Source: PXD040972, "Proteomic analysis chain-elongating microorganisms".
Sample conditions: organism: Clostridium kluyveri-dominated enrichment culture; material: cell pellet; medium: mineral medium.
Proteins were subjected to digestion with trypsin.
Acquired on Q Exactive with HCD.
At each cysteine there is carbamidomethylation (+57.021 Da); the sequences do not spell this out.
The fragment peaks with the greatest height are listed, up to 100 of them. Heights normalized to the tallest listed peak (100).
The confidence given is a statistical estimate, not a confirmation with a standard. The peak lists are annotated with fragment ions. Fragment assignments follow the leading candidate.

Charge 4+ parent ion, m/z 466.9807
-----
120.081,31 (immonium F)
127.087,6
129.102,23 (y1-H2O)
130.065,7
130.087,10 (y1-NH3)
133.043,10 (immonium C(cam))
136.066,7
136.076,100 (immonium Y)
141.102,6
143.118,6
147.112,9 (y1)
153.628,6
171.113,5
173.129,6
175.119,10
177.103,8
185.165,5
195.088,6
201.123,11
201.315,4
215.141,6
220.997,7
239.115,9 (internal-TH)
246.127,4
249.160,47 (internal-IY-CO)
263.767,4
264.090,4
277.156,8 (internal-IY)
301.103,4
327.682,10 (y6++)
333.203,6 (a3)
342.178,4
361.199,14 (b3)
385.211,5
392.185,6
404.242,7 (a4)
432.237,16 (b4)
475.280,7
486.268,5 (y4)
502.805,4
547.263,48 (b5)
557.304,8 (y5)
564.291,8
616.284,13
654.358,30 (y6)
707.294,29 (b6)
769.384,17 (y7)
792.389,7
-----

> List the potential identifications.
RGFADCIYLDPATHTK
Assignment confidence: firm, 99%